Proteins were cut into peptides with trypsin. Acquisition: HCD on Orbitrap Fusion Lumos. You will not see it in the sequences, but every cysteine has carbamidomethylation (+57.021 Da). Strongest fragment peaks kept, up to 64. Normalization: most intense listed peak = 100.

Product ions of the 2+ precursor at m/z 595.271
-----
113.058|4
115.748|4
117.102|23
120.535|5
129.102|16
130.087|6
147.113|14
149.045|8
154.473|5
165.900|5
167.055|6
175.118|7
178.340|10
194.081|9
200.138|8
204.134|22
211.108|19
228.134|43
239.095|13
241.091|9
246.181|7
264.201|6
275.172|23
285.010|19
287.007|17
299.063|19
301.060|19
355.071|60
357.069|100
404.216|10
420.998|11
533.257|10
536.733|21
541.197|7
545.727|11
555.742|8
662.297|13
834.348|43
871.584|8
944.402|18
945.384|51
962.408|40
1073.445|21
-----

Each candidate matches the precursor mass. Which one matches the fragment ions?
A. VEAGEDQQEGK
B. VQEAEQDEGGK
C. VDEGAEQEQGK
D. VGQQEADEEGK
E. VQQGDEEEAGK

It's E: VQQGDEEEAGK.

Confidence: near certain, 99%
Annotated peaks: y1 at 147.113; y2 at 204.134; y3 at 275.172; y4 at 404.216; y5 at 533.257; y6 at 662.297; y8 at 834.348; y9 at 962.408; b2 at 228.134; y1-18 at 129.102; y1-17 at 130.087; y9-18 at 944.402; y9-17 at 945.384; y10-17 at 1073.445; y10-18(2+) at 536.733; b2-17 at 211.108; a2 at 200.138